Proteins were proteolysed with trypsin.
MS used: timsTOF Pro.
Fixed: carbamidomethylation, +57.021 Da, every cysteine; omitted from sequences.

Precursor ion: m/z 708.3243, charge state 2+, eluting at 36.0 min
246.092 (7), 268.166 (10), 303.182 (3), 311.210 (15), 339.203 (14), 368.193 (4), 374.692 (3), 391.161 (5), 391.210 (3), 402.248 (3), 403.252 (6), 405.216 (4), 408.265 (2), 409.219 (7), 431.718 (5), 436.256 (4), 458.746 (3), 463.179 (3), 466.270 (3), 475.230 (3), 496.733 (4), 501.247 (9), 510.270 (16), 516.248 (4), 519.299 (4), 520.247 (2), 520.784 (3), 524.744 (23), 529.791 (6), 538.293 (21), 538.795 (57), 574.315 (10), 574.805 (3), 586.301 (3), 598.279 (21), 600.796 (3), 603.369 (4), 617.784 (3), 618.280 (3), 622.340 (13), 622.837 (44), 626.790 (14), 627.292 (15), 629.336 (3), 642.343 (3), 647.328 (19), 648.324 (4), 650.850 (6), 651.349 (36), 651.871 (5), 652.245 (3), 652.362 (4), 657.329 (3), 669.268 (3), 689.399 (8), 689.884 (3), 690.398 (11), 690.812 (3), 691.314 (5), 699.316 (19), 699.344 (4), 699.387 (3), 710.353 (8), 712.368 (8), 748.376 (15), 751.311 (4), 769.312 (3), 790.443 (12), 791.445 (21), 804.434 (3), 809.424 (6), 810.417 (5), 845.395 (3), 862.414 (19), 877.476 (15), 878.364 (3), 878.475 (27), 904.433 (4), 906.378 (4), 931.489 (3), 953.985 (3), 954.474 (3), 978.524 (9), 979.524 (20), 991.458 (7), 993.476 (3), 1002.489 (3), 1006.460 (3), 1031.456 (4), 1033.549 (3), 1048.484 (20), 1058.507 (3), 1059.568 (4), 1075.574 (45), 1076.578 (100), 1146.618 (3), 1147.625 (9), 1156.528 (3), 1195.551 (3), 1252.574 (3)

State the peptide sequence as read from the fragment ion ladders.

The neutral mass of the precursor (m/z 708.3243, 2+) is 1414.634 Da.

Take water plus a proton (19.018) as the start and read the y series from the C-terminus:
y(n) 409.219: +390.201 = an open gap
y(n) 510.270: +101.051 = T
y(n) 647.328: +137.058 = H
y(n) 748.376: +101.048 = T
y(n) 862.414: +114.038 = N
y(n) 991.458: +129.044 = E
y(n) 1048.484: +57.026 = G
y(n) 1195.551: +147.067 = F
y(n) 1252.574: +57.023 = G
The last y ion falls 163.07 short of MH+, which corresponds to Y

b-ion series, N-terminus onward, starting at 1.007 (a proton):
b(n) 769.312: +768.305 = an open gap
b(n) 906.378: +137.066 = H

What the steps support is YGFGENTHT[390.201 Da]; they leave the rest open.

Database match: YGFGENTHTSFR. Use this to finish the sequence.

SFR accounts for the 390.201 gap (calc. 390.202).
The whole peptide comes to 1414.627 Da, against 1414.634 measured.

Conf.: 0.99
Ion assignments: 374.69 y6++ | 391.16 GFGE internal | 391.21 y3-H2O | 409.22 y3 | 431.72 y7++ | 510.27 y4 | 524.74 y9++ | 598.28 y10++ | 617.78 y11-H2O++ | 618.28 y11-NH3++ | 626.79 y11++ | 627.29 y11++ isotope | 647.33 y5 | 699.32 precursor-H2O++ | 748.38 y6 | 751.31 b7-H2O | 769.31 b7 | 845.40 y7-NH3 | 862.41 y7 | 906.38 b8 | 991.46 y8 | 1031.46 y9-NH3 | 1048.48 y9 | 1195.55 y10 | 1252.57 y11